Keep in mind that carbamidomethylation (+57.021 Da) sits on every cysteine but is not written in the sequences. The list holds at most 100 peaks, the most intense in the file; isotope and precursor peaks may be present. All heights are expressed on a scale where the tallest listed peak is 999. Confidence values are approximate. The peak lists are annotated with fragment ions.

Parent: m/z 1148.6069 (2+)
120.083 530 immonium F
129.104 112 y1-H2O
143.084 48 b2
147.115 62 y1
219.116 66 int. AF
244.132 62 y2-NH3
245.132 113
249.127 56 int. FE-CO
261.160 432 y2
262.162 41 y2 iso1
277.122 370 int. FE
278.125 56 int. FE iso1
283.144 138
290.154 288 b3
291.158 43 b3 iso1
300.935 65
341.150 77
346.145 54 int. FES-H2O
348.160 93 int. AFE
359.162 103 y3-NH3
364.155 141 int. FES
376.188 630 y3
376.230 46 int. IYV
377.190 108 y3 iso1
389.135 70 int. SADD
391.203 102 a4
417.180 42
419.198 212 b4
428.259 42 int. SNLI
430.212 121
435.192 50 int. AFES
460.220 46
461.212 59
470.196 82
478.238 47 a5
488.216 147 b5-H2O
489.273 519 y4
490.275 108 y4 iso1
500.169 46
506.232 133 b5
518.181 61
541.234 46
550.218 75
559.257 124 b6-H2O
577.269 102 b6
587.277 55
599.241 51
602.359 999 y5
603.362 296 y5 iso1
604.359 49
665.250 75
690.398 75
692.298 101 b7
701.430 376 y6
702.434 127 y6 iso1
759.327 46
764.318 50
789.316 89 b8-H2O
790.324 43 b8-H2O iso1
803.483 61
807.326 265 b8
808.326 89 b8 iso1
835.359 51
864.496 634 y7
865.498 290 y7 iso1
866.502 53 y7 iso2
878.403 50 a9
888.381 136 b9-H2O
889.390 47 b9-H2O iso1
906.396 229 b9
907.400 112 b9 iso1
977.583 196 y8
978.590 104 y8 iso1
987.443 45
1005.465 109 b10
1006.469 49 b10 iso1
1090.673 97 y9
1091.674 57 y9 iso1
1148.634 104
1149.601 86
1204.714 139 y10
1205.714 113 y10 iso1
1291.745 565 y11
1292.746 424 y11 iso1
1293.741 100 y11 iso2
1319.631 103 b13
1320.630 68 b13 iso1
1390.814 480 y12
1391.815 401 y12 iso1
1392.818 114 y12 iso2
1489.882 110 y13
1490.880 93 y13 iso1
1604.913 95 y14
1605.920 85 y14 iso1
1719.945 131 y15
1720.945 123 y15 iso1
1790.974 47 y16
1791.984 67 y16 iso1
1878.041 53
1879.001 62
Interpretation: AAFESADDVVSNLIYVLIDNK 99%
Modified residues: none
Calculated mass: 2295.1634 Da
Mass error: +15.6 ppm
Backbone bonds with an ion: 19 of 20
Protein match: ATP synthase subunit delta (atpH, A0A1D2JXZ1)
Species: Brochothrix thermosphacta
Measured neutral mass: 2295.199 Da

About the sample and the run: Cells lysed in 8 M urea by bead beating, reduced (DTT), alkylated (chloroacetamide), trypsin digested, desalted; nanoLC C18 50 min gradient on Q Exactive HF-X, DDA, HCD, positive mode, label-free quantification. Sample details: material: bacterial cells; medium: meat simulation medium; time: exponential growth phase. Proteins were cut into peptides with trypsin. Mass spectrometer: Q Exactive HF-X. Fragmentation method: HCD.